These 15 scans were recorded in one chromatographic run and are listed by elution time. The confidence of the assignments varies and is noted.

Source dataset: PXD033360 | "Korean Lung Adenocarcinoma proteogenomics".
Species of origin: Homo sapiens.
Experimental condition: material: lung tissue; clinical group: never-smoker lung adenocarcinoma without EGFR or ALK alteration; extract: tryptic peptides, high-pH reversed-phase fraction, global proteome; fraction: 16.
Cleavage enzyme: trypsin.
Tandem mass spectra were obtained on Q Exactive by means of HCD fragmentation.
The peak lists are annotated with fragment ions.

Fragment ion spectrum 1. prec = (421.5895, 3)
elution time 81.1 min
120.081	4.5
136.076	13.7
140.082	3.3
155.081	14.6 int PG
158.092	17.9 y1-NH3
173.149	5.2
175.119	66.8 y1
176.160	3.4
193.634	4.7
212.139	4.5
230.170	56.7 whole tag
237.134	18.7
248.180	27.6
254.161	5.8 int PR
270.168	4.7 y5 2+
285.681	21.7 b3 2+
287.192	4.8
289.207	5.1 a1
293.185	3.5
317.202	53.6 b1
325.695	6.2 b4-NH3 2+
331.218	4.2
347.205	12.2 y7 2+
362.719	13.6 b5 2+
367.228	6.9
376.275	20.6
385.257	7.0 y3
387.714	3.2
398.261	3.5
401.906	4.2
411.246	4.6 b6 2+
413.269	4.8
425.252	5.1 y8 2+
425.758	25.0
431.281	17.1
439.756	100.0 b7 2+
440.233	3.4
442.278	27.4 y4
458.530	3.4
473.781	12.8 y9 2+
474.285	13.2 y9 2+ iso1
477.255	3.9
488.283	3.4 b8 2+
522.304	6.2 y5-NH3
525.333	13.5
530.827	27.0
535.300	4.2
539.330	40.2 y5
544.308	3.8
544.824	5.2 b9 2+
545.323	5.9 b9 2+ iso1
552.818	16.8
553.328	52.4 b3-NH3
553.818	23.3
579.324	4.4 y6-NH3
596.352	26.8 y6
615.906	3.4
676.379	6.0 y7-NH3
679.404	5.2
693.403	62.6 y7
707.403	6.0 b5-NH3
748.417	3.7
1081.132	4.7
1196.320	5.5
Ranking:
1) [+229.1629]-SPRPGPGPLR, near certain, 99%

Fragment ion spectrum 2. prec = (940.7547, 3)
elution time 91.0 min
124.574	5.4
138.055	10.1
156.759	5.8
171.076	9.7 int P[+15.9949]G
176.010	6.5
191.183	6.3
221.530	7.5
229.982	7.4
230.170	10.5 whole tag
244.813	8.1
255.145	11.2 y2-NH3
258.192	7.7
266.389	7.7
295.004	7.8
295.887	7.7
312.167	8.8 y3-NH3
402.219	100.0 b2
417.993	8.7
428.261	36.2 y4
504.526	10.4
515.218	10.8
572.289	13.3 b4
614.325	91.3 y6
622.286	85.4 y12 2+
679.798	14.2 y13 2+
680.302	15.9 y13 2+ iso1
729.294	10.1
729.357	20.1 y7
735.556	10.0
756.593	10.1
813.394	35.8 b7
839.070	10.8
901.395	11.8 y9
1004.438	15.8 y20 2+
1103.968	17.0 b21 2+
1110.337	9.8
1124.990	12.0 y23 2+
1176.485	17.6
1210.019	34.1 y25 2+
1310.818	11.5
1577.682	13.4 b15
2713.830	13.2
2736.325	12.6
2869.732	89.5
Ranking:
1) [+229.1629]-GDP[+15.9949]GPSGPP[+15.9949]GPP[+15.9949]GDDGERGDDGEVGPR, long shot, 30%

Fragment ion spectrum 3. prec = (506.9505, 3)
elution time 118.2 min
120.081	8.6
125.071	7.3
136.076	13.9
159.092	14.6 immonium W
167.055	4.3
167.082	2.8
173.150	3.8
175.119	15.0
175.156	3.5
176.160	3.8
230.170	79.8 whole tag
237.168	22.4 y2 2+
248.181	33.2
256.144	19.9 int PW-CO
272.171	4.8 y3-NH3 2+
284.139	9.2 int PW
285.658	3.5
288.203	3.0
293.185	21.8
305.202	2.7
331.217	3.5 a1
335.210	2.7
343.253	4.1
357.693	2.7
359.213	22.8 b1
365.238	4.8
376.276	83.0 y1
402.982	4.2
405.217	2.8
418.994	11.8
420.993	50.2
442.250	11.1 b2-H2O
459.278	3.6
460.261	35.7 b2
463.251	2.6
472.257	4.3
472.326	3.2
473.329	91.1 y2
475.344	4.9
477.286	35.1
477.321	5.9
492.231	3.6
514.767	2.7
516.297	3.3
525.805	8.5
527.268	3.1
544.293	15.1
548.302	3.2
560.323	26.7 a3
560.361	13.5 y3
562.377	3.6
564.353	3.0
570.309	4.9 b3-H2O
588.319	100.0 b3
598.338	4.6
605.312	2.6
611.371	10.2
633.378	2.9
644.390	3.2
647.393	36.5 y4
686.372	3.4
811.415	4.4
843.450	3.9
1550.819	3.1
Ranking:
1) [+229.1629]-ETQPWSSPK[+229.1629] via the M+1 peak, near certain, 99%

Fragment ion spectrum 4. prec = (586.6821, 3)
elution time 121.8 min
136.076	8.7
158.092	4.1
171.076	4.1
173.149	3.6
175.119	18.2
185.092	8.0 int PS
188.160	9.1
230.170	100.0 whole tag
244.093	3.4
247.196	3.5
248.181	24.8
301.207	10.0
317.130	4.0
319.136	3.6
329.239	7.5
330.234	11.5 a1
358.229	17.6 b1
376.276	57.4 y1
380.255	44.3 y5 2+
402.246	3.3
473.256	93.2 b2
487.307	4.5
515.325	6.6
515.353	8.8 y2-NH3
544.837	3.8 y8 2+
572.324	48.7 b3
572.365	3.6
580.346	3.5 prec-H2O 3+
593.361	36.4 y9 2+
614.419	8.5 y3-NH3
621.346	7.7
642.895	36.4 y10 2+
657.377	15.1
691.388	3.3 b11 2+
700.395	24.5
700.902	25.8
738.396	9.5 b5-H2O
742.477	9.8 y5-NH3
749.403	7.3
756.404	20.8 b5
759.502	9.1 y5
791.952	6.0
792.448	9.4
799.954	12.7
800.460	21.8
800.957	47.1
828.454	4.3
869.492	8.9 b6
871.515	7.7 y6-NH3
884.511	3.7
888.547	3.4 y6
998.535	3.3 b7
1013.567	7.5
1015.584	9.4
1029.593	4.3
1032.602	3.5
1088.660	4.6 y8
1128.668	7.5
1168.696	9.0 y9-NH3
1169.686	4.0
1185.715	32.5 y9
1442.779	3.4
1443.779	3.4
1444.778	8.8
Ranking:
1) [+229.1629]-QDVPSLEGAVRK[+229.1629] via the M+1 peak, near certain, 99%

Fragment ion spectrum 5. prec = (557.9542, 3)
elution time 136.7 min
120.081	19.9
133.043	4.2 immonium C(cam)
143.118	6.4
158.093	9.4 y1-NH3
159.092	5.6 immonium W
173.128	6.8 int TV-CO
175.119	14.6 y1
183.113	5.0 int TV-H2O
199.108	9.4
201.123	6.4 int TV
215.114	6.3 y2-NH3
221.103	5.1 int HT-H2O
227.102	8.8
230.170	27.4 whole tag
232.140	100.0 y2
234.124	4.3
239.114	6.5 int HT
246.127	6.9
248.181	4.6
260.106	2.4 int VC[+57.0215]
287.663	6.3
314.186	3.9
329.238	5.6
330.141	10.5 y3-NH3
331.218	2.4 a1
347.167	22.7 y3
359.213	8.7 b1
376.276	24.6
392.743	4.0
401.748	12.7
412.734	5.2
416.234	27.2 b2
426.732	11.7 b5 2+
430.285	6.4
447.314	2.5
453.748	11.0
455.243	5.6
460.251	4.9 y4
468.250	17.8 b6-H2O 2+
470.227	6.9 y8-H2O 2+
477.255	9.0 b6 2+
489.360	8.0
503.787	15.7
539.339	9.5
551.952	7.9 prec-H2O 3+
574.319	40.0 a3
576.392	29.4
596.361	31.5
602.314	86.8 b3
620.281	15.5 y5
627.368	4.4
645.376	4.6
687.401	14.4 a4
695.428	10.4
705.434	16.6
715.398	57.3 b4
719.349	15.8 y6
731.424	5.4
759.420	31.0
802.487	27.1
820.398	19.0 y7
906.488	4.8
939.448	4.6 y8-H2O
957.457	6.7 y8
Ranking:
1) [+229.1629]-EGWIHTVC[+57.0215]IN[+0.9840]GR, near certain, 99%

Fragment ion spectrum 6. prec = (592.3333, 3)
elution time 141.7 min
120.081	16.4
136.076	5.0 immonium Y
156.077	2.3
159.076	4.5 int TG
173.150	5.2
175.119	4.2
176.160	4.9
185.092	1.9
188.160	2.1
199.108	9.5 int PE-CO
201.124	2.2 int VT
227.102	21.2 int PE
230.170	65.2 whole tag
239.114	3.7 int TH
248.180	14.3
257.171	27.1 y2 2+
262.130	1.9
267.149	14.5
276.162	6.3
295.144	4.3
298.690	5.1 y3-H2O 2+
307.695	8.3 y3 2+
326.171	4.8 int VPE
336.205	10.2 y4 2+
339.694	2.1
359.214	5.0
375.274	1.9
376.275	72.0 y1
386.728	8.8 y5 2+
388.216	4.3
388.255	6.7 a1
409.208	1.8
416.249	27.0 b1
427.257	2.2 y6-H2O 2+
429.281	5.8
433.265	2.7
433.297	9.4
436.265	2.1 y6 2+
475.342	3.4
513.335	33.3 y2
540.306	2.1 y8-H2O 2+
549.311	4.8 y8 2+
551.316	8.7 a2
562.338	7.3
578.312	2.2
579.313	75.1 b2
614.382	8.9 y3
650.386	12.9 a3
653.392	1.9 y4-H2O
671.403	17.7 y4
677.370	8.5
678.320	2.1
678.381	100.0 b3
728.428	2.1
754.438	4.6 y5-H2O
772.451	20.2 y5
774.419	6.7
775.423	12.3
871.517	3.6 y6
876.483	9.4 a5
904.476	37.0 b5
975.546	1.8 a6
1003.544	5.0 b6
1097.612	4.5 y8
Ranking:
1) [+229.1629]-WYVPEVTGTHK[+229.1629], near certain, 99%

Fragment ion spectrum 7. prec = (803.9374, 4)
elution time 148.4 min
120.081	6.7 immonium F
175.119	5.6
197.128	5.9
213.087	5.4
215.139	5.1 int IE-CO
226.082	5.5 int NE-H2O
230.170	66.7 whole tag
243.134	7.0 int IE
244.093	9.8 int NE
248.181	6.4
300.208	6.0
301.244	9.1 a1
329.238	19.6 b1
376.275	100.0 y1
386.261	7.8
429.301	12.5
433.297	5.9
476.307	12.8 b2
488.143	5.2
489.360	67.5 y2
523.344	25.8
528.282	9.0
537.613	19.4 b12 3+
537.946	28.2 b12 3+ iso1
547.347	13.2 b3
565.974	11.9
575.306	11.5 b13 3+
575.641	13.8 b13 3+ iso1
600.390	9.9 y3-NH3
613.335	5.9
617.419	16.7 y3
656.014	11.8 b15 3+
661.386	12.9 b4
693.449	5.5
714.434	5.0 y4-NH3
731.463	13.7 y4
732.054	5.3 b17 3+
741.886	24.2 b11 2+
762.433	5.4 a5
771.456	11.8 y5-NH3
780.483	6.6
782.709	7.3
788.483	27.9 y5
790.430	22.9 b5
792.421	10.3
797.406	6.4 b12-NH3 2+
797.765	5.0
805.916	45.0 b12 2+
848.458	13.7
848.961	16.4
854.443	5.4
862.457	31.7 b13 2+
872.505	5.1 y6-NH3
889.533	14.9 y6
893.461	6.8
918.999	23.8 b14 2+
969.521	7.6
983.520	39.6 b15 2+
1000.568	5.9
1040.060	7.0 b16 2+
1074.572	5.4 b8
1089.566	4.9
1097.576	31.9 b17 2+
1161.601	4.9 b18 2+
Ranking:
1) [+229.1629]-VFANEVNAHRDQIIELDQTGNQLK[+229.1629] via the M+2 peak, near certain, 98%

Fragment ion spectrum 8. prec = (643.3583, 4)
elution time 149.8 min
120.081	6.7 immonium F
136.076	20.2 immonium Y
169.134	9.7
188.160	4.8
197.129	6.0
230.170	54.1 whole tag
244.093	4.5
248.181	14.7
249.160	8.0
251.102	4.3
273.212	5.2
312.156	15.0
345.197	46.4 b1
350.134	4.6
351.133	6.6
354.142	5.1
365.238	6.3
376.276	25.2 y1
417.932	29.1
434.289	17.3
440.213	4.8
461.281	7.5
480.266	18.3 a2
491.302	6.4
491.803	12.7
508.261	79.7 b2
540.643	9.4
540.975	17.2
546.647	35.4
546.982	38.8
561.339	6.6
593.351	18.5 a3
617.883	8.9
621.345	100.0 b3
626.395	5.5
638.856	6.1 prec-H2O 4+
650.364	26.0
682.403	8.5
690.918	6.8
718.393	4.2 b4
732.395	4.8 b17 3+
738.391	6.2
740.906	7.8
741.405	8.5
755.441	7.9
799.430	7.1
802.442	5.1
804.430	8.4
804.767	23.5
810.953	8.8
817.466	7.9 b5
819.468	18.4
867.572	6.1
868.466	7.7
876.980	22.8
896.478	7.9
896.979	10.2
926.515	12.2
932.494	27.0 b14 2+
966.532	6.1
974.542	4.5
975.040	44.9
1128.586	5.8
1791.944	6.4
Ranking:
1) [+229.1629]-DYLPVGQRM[+15.9949]PGTRFIAFK[+229.1629], toss-up, 40%
2) [+229.1629]-DYIPVDQEELRDYVK[+229.1629]AR via the M+3 peak, long shot, 5%

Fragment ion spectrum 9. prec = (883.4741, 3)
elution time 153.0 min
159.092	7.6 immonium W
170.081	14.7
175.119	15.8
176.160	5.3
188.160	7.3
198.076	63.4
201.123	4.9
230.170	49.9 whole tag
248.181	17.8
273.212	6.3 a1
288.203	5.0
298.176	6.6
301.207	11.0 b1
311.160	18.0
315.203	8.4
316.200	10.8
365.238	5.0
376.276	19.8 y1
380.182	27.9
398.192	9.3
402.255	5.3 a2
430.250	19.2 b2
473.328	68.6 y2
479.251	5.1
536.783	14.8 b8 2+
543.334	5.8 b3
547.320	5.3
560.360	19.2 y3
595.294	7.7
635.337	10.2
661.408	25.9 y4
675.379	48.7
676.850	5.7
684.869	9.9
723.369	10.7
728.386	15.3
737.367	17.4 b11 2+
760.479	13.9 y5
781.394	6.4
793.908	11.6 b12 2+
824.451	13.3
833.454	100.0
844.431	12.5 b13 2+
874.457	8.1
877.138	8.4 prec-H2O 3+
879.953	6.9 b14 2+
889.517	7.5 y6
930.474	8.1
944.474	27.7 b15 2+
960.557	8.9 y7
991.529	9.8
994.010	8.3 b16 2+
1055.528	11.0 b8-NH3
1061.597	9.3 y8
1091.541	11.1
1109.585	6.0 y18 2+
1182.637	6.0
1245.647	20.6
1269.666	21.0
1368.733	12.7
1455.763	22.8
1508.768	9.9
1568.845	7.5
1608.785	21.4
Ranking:
1) [+229.1629]-AELGNSRDWSQITAEVTSPK[+229.1629] via the M+1 peak, near certain, 99%

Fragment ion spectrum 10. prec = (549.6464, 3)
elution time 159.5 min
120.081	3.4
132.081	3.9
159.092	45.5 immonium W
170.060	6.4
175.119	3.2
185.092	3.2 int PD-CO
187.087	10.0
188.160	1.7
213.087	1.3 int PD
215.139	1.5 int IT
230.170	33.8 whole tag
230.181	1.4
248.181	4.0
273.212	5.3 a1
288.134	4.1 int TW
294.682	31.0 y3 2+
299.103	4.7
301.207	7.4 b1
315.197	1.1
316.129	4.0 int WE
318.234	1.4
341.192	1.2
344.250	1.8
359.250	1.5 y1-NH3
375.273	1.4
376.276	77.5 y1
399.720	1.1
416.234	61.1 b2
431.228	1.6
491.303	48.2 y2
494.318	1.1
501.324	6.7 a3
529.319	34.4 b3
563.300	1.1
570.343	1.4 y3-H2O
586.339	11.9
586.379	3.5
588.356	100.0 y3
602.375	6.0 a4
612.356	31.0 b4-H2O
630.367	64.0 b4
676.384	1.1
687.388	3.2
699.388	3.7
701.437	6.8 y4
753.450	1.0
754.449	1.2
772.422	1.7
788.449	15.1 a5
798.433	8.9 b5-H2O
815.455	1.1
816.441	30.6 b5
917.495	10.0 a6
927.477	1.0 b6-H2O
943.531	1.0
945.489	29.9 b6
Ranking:
1) [+229.1629]-ADITWELPDK[+229.1629] via the M+1 peak, near certain, 99%

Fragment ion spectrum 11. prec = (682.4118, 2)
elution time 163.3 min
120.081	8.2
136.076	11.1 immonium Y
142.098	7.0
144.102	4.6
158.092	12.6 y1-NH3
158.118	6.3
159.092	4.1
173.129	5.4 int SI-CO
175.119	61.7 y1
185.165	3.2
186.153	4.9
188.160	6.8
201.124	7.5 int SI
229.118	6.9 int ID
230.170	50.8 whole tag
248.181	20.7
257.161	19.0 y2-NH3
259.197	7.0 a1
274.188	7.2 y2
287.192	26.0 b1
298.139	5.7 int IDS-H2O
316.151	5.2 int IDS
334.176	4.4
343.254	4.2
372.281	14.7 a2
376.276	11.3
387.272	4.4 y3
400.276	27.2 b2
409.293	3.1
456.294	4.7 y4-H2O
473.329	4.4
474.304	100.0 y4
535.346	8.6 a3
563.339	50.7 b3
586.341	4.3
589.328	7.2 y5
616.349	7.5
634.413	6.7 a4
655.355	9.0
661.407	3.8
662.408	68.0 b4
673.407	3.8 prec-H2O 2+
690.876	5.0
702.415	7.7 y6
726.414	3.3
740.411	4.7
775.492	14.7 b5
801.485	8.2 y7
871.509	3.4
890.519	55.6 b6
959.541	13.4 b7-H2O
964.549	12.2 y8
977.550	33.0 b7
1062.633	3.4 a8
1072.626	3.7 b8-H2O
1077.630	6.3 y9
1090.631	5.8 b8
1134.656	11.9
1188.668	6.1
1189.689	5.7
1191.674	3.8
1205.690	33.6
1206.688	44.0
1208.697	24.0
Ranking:
1) [+229.1629]-GLYVIDSIVR, near certain, 99%

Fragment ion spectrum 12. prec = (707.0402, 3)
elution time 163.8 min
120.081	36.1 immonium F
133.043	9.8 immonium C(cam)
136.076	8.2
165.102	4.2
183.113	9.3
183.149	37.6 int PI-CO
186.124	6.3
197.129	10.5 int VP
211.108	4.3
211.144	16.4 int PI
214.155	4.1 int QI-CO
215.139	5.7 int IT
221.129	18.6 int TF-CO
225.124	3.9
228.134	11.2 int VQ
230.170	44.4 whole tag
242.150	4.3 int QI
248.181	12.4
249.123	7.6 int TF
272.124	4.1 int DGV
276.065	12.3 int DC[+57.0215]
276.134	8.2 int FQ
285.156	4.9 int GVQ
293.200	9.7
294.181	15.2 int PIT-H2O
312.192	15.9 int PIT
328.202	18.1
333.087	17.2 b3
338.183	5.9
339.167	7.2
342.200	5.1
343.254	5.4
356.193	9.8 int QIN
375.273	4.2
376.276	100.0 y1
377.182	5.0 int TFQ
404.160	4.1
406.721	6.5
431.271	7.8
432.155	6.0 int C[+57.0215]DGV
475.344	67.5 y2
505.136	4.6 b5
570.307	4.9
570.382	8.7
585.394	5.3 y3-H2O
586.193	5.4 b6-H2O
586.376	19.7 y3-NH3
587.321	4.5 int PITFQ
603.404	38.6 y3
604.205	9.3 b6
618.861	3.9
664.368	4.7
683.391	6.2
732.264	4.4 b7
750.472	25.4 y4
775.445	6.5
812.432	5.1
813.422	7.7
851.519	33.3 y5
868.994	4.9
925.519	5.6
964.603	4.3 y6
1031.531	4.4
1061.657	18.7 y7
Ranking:
1) GDC[+57.0215]DGVQINVPITFQVK[+229.1629], near certain, 99%

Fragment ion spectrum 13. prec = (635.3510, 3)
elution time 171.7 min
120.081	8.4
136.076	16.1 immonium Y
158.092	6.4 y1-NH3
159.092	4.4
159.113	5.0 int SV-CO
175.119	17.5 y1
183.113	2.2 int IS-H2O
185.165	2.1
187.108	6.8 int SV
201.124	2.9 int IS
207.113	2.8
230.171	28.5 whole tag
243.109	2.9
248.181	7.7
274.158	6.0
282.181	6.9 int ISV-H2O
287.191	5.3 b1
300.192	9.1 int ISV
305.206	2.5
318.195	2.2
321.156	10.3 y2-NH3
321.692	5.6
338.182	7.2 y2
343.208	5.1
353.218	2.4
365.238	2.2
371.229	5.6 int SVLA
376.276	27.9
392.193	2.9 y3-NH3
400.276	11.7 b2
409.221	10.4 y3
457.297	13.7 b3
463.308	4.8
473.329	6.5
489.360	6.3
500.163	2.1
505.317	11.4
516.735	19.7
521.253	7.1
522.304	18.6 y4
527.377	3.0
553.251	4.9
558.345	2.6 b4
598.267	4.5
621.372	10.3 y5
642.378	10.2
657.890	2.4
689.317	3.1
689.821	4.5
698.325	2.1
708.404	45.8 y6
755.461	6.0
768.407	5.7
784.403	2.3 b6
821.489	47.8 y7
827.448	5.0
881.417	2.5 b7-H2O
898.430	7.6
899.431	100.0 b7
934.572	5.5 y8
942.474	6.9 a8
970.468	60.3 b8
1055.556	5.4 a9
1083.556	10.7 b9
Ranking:
1) [+229.1629]-GLGTD[-18.0106]EDAIISVLAYR, toss-up, 45%
2) [+229.1629]-GLGTDE[-18.0106]DAIISVLAYR, long shot, 30%
3) [+229.1629]-GLGTDED[-18.0106]AIISVLAYR, long shot, 15%

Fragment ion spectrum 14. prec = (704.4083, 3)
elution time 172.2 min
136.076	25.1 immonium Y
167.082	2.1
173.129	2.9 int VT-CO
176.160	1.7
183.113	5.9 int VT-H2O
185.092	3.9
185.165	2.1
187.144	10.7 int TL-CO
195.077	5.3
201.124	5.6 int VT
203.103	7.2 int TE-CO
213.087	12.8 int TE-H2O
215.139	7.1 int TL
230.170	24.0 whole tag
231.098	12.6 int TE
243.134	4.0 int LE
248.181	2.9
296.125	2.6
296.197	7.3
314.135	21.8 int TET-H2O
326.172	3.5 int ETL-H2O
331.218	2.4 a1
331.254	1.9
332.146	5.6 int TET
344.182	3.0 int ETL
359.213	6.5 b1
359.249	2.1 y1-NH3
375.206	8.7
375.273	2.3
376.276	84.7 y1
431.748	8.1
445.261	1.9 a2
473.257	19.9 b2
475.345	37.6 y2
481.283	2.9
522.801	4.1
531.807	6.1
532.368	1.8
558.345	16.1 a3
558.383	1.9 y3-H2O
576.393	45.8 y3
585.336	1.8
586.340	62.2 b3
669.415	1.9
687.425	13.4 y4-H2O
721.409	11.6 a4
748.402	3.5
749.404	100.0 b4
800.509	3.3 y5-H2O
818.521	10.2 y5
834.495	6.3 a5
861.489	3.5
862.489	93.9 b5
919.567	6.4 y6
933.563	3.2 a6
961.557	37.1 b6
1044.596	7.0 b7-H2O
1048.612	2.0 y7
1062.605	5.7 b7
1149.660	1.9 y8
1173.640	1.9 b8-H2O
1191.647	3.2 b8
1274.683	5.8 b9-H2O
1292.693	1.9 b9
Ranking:
1) [+229.1629]-ENLYLVTETLETVK[+229.1629] via the M+1 peak, near certain, 99%

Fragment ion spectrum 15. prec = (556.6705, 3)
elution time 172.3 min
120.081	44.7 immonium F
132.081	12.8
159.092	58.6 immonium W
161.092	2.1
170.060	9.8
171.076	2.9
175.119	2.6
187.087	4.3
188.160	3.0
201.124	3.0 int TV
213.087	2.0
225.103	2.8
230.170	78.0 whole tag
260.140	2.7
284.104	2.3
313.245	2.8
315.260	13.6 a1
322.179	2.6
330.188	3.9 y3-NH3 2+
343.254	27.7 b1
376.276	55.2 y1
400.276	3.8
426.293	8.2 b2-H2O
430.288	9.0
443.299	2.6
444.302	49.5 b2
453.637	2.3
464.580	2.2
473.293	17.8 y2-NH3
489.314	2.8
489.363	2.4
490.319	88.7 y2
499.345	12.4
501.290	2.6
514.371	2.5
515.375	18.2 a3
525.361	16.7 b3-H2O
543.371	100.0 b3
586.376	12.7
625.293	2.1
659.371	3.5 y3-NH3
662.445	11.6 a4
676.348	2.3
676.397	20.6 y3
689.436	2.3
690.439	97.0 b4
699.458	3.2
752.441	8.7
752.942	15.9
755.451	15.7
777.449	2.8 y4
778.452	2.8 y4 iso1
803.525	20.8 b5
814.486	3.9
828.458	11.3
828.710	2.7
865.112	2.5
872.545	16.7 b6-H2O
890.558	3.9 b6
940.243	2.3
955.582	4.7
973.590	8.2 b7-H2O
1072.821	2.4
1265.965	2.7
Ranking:
1) [+229.1629]-ITVFLSTWNK[+229.1629] via the M+1 peak, near certain, 99%